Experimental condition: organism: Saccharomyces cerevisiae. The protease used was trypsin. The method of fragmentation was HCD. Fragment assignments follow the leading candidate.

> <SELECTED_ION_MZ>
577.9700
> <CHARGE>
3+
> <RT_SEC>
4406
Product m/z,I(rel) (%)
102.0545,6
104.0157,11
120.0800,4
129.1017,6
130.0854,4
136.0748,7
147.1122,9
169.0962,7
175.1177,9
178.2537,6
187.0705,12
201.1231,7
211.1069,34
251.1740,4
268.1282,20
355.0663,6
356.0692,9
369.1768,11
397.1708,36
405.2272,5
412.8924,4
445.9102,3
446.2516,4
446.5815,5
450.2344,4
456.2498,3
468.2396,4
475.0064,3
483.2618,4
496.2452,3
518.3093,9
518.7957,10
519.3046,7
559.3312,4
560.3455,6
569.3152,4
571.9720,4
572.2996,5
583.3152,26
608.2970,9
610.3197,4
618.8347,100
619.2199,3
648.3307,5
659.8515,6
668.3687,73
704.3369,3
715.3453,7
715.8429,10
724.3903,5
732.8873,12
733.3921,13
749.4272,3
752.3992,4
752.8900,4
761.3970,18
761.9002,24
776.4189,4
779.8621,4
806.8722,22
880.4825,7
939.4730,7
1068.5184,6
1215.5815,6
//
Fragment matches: 102.0545 immonium E, 175.1177 y1, 187.0705 int GE, 211.1069 b2, 268.1282 b3, 369.1768 a4, 397.1708 b4, 405.2272 y3, 496.2452 b5, 518.3093 y4, 518.7957 y8^2+, 571.9720 p-H2O^3+, 572.2996 p-NH3^3+, 583.3152 y9^2+, 610.3197 y10-NH3^2+, 618.8347 y10^2+, 659.8515 y11-NH3^2+, 668.3687 y11^2+, 732.8873 y12^2+, 733.3921 y12^2+ 13C, 752.3992 y13-H2O^2+, 752.8900 y13-NH3^2+, 761.3970 y13^2+, 761.9002 y13^2+ 13C, 880.4825 y7
Likeliest peptide: LN(-nh3)GEVAERPQHLVMR
Assignment confidence: 75%
Also possible: n/a